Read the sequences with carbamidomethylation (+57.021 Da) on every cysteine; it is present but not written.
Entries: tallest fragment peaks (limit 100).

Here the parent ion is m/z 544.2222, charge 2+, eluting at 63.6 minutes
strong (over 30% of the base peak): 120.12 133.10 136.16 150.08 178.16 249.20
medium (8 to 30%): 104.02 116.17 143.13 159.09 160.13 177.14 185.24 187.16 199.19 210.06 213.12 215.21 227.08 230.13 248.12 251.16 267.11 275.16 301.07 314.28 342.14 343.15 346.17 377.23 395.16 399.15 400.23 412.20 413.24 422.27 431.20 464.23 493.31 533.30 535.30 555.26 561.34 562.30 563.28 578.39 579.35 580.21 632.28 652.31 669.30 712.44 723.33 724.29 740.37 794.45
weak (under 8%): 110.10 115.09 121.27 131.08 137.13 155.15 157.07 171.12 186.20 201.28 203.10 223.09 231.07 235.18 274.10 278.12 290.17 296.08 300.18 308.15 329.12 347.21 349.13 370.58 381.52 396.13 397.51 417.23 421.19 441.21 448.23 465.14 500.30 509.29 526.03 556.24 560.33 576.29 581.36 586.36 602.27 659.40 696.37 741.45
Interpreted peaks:
y1 150.08
y2 249.20
y5 533.30
b2 248.12
b3 395.16
b4 555.26
b5 669.30
b6 740.37
b2-H2O 230.13
b3-H2O 377.23
b5-NH3 652.31
b6-NH3 723.33
a1 133.10
precursor-H2O++ 535.30
imm M 104.02
imm F 120.12
b3 isotope 396.13
b6 isotope 741.45
Peptide matches:
- CSFCNAVVM (0.99)
Molecular formula: C44H70N12O14S3
Calculated mass: 1086.4297 Da
Matched intensity: 35%
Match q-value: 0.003
Measured neutral mass: 1086.430 Da
Order not shown by the fragments: C1-S2

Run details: Protease for the digest: trypsin. Dissociation method: HCD. Fragment m/z values are accurate only to about 0.5.